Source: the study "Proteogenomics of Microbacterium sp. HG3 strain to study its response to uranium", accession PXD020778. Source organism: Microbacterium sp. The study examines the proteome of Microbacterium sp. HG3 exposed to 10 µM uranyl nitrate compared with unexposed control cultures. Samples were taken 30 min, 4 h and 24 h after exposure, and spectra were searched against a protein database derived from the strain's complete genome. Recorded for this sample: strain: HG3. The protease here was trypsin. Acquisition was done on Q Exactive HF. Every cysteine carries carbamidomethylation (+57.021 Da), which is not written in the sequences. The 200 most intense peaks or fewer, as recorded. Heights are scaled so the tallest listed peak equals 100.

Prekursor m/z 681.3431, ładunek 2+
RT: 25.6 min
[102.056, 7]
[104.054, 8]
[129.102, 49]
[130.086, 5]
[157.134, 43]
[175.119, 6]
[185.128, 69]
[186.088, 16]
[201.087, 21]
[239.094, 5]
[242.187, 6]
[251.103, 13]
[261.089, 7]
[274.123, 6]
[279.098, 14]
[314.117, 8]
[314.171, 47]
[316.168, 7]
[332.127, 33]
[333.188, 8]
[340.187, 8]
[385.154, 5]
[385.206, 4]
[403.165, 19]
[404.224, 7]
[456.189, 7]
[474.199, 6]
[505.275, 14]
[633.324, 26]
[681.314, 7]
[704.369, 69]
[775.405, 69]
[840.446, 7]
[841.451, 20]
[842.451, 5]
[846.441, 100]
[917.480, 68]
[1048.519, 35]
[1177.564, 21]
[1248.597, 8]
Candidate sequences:
1. IAEMAAAAQTAGTR, probability 99%
Chemical formula: C55H96N18O20S
Intensity explained: 76%
Bonds covered: 11 of 13
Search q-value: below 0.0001
Precursor neutral mass: 1360.672 Da
Order not fixed by the main ion series: A8-Q9, G12-T13
Annotated peaks:
y9: 846.441
b2: 185.128
y7: 704.369
y8: 775.405
y10: 917.480
b3: 314.171
a2: 157.134
y11: 1048.519
internal AEM: 332.127
internal AE: 201.087
y12: 1177.564
internal AEMA: 403.165
y5: 505.275
y3: 333.188
y13: 1248.597
Imm-M: 104.054
internal AEM-H2O: 314.117
y4: 404.224
Imm-E: 102.056
internal EM: 261.089
y1: 175.119
internal MAA: 274.123